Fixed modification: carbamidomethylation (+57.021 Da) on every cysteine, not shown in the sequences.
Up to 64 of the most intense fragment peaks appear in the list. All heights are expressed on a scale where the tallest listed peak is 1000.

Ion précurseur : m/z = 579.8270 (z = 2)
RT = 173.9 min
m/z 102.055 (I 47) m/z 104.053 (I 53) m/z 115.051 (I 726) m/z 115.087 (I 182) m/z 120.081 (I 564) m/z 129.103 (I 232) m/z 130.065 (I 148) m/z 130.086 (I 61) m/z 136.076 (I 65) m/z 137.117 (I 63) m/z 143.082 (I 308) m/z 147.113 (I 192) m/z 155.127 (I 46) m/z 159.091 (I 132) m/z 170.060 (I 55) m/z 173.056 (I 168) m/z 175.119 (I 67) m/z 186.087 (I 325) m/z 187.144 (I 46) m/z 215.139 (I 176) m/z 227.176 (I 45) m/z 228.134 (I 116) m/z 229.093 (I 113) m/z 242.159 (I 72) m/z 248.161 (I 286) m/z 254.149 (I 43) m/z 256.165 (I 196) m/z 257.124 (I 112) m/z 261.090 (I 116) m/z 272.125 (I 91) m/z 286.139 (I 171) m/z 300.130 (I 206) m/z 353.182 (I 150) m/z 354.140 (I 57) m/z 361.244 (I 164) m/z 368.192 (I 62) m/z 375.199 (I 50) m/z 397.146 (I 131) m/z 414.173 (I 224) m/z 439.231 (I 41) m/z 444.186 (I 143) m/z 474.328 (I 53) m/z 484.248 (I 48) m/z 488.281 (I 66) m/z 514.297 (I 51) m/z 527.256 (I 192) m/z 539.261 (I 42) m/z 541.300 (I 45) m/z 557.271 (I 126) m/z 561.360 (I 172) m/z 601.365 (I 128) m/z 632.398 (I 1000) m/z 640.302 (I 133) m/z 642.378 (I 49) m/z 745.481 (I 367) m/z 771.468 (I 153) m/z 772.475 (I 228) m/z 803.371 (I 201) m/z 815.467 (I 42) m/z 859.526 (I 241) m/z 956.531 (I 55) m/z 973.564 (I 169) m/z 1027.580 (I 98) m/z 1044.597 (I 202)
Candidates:
- (carb)-AANNIASLLTK | confident, 99%
Mods: carbamylation on the N-terminus
Monoisotopic mass: 1157.6404 Da
Backbone bonds with an ion: 10 of 10
Species: Homo sapiens
Residues the ladder does not order: none
Fragment ions: 115.051 is b(1); 129.103 is y(1)-H2O; 130.086 is y(1)-NH3; 147.113 is y(1); 186.087 is b(2); 187.144 is internal LT-CO; 215.139 is internal LT; 227.176 is internal LL; 228.134 is internal NI; 229.093 is internal NN; 248.161 is y(2); 300.130 is b(3); 361.244 is y(3); 397.146 is b(4)-NH3; 414.173 is b(4); 474.328 is y(4); 514.297 is y(10)-NH3^2; 527.256 is b(5); 561.360 is y(5); 632.398 is y(6); 745.481 is y(7); 859.526 is y(8); 973.564 is y(9); 1027.580 is y(10)-NH3; 1044.597 is y(10)

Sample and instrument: The origin of the sample is Homo sapiens. Sample details: material: cells; strain: 143B.TK- and its rho0 derivative (mixed); method: SILAC labelling, Q Exactive; silac mix: rho0 cells versus parental 143B.TK- cells. Proteins were proteolysed with trypsin. The fragmentation method was HCD.